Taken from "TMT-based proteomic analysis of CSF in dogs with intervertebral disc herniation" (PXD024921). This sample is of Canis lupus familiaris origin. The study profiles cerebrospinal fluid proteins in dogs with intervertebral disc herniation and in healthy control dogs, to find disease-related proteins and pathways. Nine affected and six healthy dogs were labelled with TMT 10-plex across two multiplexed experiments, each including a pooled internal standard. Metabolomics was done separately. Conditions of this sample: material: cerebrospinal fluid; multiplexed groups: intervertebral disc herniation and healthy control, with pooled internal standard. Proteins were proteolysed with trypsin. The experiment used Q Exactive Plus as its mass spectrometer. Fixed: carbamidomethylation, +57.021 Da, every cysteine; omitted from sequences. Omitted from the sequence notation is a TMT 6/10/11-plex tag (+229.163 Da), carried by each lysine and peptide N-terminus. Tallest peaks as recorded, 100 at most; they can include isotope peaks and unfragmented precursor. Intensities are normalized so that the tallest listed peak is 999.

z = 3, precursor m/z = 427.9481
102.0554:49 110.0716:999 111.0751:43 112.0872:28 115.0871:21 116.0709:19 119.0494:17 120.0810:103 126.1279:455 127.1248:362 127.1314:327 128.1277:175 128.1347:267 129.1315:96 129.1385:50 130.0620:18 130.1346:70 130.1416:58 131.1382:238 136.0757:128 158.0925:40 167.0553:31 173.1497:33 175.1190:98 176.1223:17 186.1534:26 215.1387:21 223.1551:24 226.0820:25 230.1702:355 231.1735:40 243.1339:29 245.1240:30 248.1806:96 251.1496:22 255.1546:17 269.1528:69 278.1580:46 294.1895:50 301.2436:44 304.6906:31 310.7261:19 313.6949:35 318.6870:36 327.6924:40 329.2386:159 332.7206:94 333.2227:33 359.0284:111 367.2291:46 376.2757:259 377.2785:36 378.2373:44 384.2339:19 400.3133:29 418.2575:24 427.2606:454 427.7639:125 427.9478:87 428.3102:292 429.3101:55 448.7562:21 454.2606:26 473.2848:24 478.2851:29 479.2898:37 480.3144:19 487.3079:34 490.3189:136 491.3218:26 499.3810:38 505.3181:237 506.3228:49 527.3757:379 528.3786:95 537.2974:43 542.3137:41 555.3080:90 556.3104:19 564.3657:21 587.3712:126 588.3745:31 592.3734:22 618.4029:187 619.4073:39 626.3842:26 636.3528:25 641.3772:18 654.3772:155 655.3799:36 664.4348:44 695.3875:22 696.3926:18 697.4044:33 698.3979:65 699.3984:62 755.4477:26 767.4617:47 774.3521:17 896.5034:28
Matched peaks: imm. E 102.0554, imm. H 110.0716, imm. H+i 111.0751, tag reporter 126.1279, tag reporter 127.1248, tag reporter 127.1314, tag reporter 128.1277, tag reporter 128.1347, tag reporter 129.1315, tag reporter 129.1385, tag reporter 130.1346, tag reporter 130.1416, tag reporter 131.1382, LE-CO internal 215.1387, HL-CO internal 223.1551, whole tag 230.1702, whole tag+i 231.1735, LE internal 243.1339, HL internal 251.1496, a1 301.2436, b1 329.2386, b4^2 332.7206, b4^2+i 333.2227, y1 376.2757, y1+i 377.2785, y4^2 378.2373, a2 400.3133, parent^3 427.9478, y2-H2O 487.3079, a3 499.3810, y2 505.3181, y2+i 506.3228, b3 527.3757, b3+i 528.3786, y3 618.4029, y3+i 619.4073, b4 664.4348
ID: VVVHLEK [0.90]
Formula: C54[13C]8H106N12[15N]2O14 | Mass error: +0.2 ppm | Backbone bonds with an ion: 5 of 6 | Neutral mass: 1280.822 Da | Order taken from the database: none
Likely also present: HSTVLENLPNK (4+), giving b2 454.2606, y2 490.3189, b3 555.3080, y3 587.3712, b4 654.3772, b5 767.4617, b6 896.5034